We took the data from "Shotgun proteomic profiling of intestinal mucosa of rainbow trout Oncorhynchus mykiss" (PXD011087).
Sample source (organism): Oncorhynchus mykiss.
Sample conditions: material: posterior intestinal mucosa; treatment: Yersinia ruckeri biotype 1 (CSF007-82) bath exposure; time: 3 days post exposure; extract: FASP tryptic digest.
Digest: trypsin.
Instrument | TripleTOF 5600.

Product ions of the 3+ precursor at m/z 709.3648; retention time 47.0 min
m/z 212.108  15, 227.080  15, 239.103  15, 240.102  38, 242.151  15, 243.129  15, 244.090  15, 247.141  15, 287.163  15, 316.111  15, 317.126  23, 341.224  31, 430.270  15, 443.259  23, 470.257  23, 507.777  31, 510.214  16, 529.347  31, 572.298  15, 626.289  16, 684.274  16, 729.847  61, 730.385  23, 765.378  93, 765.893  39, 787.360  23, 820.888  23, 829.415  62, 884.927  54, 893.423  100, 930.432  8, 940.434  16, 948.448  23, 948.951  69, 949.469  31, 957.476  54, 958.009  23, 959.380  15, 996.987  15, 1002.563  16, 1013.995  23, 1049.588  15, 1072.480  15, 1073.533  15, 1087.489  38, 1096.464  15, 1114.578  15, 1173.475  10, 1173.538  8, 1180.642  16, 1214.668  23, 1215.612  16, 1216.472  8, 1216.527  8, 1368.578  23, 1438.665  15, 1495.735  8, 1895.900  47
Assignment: VLQQQADEAEERAELLQR
Match confidence: 45%
Lower-ranked matches: VLQQQADEAEERAEILQR (confidence 45%)
Peak labels (best match):
242.15  internal LQ
341.22  b3
443.26  y7^2
529.35  y4
765.38  y13^2
820.89  y14-NH3^2
829.42  y14^2
884.93  y15-NH3^2
893.42  y15^2
948.45  y16-H2O^2
948.95  y16-NH3^2
957.48  y16^2
1014.00  y17^2
1214.67  y10
1895.90  y16-H2O